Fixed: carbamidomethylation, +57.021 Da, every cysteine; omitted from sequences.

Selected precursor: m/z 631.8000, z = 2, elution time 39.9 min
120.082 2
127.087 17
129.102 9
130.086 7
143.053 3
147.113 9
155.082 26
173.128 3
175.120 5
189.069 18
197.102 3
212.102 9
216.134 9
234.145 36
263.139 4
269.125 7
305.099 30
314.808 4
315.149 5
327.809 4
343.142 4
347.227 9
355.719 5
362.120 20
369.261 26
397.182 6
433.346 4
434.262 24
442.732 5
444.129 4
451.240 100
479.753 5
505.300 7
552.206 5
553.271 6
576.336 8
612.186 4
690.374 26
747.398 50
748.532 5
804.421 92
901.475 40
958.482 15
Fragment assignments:
127.087  int GP-CO
129.102  y(1)-H2O
130.086  y(1)-NH3
147.113  y(1)
155.082  int GP
189.069  int MG
212.102  int GPG
216.134  y(2)-H2O
234.145  y(2)
269.125  int GPGG
305.099  b(2)
343.142  int MGPG
347.227  y(3)
362.120  b(3)
397.182  int PGGGGA
434.262  y(4)
442.732  y(11)-NH3 2+
451.240  y(11) 2+
479.753  y(12) 2+
505.300  y(5)
576.336  y(6)
690.374  y(8)
747.398  y(9)
804.421  y(10)
901.475  y(11)
What it could be:
* (ac)-MMGPGGGGAASLSK, 0.99
Monoisotopic mass: 1261.5795 Da; Mass error: +4.7 ppm; Backbone bonds with an ion: 11 of 13; Protein: AT-rich interactive domain-containing protein 1B (ARID1B, Q8NFD5); Protein positions: 462-475; Protein's organism: Homo sapiens; Residues whose order the peaks leave open: M1-M2

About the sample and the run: Sampled organism(s): Homo sapiens. Which fragmentation method? HCD.